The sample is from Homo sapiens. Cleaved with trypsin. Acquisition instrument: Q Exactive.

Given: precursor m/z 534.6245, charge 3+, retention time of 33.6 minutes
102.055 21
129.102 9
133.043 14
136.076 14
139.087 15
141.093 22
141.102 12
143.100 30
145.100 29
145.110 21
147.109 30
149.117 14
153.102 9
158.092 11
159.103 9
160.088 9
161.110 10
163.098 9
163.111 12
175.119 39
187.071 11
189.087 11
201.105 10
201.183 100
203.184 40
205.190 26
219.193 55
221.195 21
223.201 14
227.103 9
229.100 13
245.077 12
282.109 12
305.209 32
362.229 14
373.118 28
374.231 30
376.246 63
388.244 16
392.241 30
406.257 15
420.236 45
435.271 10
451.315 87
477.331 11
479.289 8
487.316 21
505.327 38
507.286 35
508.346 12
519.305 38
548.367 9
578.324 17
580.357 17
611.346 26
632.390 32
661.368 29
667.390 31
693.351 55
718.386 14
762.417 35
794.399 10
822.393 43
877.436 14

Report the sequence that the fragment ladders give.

The precursor ion at m/z 534.6245 carries charge 3+, so its neutral mass is 1600.852 Da.

y series, read from the C-terminus, starting from water plus a proton (19.018):
y1 451.315: +432.297 = K(+304.21)
y2 580.357: +129.042 = E
y3 667.390: +87.033 = S
The whole peptide (MH+) lies 934.47 above the last y ion, matching a gap (residues unknown)

b series (read from the N-terminus; start 1.007, a proton):
b1 376.246: +375.239 = A with the terminal +304.21
b2 507.286: +131.040 = M
b3 578.324: +71.038 = A
b4 693.351: +115.027 = D
b5 822.393: +129.042 = E

Across the two ladders, b 822.393 to the complement of y 667.390: 113.08 = L/I

Result: [iTRAQ8plex]-AMADELSEK[iTRAQ8plex], 1600.859 Da (calculated). The mass differences alone cannot distinguish L from I.

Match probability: 99%
Annotation: 451.315 y1 +K[iTRAQ8plex]; 580.357 y2 +E; 667.390 y3 +S; 376.246 b1 +[iTRAQ8plex]-A; 507.286 b2 +M; 578.324 b3 +A; 693.351 b4 +D; 822.393 b5 +E; 479.289 a2; 794.399 a5; 102.055 immonium E; 305.209 tag ion